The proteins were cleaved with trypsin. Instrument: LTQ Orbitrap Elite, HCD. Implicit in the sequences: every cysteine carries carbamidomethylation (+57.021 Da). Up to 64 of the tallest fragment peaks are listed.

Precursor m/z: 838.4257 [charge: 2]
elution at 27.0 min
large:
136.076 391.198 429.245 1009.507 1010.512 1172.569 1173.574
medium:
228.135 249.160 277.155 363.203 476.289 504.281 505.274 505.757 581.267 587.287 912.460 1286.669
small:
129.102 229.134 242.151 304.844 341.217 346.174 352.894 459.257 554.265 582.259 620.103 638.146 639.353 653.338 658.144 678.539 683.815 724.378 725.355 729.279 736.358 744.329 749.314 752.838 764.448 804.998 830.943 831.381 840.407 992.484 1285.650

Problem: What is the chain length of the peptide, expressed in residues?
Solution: The peptide is 16 residues long.

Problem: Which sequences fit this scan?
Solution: {"GGIYIYPSTASHPQGK": 0.99}

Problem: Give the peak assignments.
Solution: 129.102 y1-H2O, 136.076 immonium Y, 228.135 b3, 363.203 a4, 391.198 b4, 429.245 y4, 476.289 a5, 504.281 b5, 581.267 int PSTASH, 653.338 y6, 724.378 y7, 912.460 y9, 992.484 y10-NH3, 1009.507 y10, 1172.569 y11, 1285.650 y12

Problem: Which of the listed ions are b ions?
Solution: b3, b4 and b5.

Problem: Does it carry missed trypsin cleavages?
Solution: Missed sites: 0.

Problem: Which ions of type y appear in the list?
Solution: y4, y6, y7, y9, y10, y11 and y12.

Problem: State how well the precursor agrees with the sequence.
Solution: The error is +0.2 ppm, given a calculated m/z of 838.4256.